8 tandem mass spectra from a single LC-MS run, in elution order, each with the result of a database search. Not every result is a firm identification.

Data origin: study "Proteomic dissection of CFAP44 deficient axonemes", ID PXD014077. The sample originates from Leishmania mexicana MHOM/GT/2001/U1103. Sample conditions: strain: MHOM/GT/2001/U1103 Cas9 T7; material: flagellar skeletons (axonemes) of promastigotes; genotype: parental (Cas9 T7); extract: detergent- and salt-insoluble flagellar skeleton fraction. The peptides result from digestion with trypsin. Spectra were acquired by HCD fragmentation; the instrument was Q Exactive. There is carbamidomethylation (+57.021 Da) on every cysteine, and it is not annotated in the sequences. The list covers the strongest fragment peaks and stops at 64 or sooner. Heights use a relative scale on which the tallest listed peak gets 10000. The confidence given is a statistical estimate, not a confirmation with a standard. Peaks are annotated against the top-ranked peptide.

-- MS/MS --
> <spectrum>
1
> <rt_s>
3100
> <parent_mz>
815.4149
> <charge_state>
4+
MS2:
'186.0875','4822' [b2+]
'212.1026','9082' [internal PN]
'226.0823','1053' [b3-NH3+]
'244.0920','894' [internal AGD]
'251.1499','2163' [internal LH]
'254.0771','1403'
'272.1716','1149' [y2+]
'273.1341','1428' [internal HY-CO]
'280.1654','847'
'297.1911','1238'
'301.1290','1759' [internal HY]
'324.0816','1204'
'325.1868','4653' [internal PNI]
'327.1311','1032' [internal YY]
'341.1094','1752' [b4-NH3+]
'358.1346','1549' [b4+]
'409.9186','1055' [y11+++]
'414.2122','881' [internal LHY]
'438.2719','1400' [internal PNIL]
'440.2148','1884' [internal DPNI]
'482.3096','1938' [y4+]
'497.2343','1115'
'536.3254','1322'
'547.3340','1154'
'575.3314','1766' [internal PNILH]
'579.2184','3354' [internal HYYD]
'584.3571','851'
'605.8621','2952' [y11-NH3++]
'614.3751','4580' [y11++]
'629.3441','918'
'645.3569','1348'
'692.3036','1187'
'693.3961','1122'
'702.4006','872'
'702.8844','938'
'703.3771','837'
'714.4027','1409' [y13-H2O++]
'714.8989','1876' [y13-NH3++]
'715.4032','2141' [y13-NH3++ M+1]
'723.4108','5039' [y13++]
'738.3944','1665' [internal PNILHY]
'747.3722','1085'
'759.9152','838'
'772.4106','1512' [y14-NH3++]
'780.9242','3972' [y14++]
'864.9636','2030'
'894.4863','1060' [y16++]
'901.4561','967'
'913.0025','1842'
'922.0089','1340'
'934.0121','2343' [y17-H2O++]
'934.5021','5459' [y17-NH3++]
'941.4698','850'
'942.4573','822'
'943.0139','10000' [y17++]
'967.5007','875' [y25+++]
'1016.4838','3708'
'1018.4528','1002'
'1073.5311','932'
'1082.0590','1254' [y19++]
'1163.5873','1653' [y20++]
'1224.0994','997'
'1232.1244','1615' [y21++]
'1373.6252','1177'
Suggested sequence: NAGDPNILHYYDPNIDSMPAAPPRRPIPR selected as M+1, 90%
PTMs: none
Calculated mass: 3256.6200 Da
Observed mass: 3257.630 Da (M+1 peak)
Stretches of unproven order: N1-A2, G3-D4, P5-L8, Y11-D12, N14-I15, S17-M18, P19-R25, P26-I27, P28-R29

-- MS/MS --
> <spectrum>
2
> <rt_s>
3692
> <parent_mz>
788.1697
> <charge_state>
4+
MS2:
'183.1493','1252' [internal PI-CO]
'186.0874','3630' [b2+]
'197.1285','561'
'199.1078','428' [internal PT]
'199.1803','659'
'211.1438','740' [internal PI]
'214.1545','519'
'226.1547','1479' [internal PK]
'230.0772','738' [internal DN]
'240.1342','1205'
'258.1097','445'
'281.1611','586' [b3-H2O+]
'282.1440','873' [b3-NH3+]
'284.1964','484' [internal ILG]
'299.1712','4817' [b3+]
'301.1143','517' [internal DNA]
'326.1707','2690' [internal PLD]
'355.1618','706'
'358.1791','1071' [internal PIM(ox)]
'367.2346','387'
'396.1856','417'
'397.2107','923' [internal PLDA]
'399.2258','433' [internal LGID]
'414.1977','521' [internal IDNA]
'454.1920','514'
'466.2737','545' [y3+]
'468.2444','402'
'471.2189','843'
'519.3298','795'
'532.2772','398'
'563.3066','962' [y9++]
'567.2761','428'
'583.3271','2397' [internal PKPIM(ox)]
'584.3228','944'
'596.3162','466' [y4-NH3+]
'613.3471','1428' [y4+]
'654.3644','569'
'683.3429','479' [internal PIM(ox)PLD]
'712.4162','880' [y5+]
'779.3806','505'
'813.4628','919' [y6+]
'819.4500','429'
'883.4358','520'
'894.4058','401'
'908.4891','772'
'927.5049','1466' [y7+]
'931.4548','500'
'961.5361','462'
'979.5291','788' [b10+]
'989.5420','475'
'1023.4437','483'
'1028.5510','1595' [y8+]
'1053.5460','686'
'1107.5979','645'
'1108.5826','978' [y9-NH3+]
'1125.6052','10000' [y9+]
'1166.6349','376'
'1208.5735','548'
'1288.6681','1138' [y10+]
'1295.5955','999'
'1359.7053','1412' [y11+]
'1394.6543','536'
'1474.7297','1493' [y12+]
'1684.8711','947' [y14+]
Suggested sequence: NAILGIDNAPKPIM(ox)PLDAYPTNTVFYKR selected as M+1, 95%
PTMs: oxidation on M14
Calculated mass: 3147.6427 Da
Observed mass: 3148.650 Da (M+1 peak)
Stretches of unproven order: N1-A2, L4-P10, K11-M14, P15-L16, Y26-R28

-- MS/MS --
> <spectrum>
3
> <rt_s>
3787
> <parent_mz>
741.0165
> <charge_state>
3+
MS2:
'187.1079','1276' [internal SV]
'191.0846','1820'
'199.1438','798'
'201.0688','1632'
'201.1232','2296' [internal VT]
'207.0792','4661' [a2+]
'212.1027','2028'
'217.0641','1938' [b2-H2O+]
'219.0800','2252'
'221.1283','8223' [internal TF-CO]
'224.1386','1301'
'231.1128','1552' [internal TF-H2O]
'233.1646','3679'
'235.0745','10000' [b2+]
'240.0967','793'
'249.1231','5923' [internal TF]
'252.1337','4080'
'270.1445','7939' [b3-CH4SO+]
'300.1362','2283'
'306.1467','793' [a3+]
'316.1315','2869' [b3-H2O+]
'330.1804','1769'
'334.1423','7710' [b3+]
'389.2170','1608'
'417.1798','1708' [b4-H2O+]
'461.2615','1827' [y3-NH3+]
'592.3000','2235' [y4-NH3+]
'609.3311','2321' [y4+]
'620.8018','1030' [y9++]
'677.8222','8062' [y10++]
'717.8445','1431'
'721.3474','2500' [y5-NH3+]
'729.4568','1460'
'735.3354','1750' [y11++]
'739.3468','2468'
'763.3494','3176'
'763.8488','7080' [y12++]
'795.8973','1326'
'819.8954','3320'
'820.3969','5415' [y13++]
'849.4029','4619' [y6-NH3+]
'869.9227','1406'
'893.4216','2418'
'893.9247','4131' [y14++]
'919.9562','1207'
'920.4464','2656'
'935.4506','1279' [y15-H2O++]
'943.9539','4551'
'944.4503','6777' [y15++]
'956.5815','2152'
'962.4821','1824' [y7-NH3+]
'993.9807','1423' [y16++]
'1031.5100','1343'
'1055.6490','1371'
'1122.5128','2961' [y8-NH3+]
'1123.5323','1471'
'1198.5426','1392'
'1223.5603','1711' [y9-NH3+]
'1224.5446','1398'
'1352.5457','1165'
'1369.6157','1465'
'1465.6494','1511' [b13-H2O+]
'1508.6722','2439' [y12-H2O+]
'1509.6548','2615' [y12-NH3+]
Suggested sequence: M(ox)SVTFIGN(deam)NTCIQEMFRR, 95%
PTMs: oxidation on M1 and deamidation on N8
Calculated mass: 2220.0126 Da
Observed mass: 2220.028 Da
Stretches of unproven order: M1-S2, T10-E14, M15-R18

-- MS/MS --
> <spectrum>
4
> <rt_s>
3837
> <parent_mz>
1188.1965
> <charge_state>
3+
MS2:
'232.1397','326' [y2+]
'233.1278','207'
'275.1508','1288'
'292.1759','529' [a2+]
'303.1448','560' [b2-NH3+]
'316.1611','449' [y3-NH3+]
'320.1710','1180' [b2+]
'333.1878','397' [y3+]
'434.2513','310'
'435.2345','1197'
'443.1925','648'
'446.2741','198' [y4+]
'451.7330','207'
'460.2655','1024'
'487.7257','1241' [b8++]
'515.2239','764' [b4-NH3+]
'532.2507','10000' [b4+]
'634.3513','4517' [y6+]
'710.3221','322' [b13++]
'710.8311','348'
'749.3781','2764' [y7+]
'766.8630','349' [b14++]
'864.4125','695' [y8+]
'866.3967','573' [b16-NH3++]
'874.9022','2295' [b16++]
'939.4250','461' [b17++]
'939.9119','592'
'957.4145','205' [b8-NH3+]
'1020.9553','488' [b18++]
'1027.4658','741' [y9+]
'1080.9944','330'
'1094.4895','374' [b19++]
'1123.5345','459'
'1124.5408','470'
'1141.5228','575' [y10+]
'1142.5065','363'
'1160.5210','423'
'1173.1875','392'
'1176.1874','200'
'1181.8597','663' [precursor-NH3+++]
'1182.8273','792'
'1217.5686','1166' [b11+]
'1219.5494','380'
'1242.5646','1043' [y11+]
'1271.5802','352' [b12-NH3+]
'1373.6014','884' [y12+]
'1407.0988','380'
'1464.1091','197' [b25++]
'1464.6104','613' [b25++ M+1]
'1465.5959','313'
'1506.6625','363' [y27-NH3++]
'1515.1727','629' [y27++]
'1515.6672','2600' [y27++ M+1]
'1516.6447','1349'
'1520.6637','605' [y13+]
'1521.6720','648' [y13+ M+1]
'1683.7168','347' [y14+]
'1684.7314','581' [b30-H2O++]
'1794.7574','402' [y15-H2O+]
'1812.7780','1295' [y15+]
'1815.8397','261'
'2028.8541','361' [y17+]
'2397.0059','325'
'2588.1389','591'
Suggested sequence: RYPN(deam)GNRDSVGAMLTDEYFMTNYDDSTITGR selected as M+2, 90%
PTMs: deamidation on N4
Calculated mass: 3559.5620 Da
Observed mass: 3561.568 Da (M+2 peak)
Stretches of unproven order: R1-Y2, P3-N4, G5-D8, S9-G11, A12-M13, T15-D16, S26-T27, G30-R31

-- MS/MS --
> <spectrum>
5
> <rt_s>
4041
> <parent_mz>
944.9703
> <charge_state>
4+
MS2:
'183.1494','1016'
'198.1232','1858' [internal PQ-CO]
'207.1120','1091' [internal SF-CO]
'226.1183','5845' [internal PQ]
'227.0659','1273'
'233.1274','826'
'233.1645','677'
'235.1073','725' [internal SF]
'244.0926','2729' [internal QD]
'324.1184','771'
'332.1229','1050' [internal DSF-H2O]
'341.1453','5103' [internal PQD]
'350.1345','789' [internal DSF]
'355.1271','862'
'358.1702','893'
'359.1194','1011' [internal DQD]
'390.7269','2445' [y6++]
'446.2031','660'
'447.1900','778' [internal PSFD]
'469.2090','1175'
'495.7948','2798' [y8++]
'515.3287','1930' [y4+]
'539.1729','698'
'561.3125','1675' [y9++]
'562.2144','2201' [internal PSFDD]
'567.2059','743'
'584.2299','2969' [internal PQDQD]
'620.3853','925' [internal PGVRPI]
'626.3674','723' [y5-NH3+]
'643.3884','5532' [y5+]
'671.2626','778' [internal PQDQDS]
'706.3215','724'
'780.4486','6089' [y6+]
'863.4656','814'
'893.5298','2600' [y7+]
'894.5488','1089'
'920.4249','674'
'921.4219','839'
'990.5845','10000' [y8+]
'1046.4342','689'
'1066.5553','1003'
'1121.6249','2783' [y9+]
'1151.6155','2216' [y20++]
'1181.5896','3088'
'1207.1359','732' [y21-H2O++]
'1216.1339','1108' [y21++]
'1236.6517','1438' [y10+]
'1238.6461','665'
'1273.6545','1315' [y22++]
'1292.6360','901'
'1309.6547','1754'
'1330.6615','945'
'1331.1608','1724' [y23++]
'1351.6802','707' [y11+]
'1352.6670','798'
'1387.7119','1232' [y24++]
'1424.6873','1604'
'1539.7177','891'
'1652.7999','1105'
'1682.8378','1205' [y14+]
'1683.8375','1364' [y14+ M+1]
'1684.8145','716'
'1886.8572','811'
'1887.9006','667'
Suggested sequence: IAPQDQDSFLDDQ(deam)PGVRPIPSFDDMPLHQNLLR selected as M+1, 80%; IAPQDQDSFLDDQPGVRPIPSFDDMPLHQNLLR selected as M+2, 5%
Deamidation and a 13C precursor both add about 1 Da.
Observed mass: 3775.852 Da (M+1 peak)

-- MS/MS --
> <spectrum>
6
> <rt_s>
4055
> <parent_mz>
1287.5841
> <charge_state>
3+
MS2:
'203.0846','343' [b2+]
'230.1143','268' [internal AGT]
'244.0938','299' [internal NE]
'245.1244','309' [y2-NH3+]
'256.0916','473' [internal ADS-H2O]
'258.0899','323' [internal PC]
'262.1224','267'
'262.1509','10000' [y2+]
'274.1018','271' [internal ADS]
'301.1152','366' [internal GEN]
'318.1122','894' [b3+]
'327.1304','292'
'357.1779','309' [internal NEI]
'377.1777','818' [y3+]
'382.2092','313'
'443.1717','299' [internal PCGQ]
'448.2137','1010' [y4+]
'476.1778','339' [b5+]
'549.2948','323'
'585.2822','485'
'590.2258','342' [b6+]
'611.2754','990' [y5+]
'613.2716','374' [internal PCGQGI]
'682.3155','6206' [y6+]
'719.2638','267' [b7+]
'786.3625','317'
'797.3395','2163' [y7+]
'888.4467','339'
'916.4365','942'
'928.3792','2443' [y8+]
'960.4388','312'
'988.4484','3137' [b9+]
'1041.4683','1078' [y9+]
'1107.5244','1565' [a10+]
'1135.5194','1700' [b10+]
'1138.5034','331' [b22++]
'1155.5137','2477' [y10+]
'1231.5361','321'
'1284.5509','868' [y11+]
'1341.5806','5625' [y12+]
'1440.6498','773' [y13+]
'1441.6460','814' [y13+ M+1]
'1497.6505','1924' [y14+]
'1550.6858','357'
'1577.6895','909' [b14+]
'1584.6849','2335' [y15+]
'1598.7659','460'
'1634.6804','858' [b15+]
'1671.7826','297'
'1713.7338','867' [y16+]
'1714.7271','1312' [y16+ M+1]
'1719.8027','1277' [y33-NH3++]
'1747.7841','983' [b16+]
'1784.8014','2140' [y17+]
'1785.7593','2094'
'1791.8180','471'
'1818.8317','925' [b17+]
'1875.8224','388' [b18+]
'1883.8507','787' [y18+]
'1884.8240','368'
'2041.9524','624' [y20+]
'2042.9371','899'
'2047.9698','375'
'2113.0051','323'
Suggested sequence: MADSANEIRFPCGQGIAGTVAESGVGENIMDAYADSR selected as M+1, 99%
PTMs: only the fixed ones
Calculated mass: 3858.7247 Da
Observed mass: 3859.730 Da (M+1 peak)
Stretches of unproven order: M1-A2, S4-A5, I8-R9, P11-Q14, S36-R37

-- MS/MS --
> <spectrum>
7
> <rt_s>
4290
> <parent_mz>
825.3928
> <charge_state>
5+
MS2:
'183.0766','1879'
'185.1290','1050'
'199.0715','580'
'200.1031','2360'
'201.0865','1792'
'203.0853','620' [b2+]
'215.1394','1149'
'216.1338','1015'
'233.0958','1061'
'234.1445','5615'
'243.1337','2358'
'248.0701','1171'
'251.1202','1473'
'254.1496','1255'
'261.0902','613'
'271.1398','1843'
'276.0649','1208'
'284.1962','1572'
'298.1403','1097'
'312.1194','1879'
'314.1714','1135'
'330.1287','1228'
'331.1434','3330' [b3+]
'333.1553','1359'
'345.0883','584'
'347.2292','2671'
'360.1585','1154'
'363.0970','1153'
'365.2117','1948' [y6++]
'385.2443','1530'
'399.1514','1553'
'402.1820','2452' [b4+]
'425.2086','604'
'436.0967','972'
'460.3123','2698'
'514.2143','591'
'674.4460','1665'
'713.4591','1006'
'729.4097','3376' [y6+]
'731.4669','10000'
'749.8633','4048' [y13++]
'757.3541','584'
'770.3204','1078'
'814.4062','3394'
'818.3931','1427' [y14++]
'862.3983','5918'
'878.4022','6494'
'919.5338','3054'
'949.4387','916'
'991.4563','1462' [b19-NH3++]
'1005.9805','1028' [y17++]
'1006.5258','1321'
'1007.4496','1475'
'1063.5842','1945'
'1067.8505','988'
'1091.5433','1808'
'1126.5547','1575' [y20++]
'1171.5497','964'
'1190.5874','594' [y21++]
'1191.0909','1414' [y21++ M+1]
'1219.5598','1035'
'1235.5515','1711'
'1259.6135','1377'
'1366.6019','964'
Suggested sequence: MAQALEMFGPTEDALHQAGIEFVHPAEEVEDGNLNRR selected as M+1, 60%; MAQALEMFGPTEDALHQ(deam)AGIEFVHPAEEVEDGNLNRR, 25%
Deamidation and a 13C precursor both add about 1 Da.
Observed mass: 4121.928 Da (M+1 peak)

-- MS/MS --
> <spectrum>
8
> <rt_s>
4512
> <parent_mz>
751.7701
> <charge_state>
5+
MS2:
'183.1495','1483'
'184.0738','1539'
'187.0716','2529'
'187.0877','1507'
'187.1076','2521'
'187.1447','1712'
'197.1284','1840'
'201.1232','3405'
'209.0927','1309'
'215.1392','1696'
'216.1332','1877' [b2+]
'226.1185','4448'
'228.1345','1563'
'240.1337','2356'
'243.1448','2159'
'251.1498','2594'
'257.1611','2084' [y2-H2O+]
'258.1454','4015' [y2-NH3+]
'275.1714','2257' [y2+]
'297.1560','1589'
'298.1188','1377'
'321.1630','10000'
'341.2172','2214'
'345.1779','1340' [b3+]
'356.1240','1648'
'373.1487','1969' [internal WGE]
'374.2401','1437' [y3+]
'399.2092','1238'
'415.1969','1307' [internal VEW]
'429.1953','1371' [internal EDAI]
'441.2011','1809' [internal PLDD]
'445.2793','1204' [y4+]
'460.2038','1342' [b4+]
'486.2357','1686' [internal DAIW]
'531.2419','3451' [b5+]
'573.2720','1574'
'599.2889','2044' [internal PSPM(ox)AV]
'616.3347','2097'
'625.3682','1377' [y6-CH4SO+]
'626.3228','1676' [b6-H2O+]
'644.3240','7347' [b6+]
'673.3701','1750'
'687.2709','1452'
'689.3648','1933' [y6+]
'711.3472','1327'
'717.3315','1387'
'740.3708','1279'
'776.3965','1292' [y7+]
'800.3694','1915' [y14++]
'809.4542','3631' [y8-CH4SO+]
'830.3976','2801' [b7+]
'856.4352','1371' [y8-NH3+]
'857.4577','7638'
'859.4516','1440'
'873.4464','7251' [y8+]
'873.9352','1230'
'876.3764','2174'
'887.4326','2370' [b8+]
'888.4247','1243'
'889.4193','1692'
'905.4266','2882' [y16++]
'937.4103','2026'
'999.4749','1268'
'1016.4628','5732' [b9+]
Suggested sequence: SKEDAIWGEISVEWANKPLDDMDLHPSPM(ox)AVQK selected as M+2, 65%; SKEDAIWGEISVEWANKPLDDM(ox)DLHPSPMAVQK selected as M+2, 30%
The site of the modification is ambiguous.
Observed mass: 3753.814 Da (M+2 peak)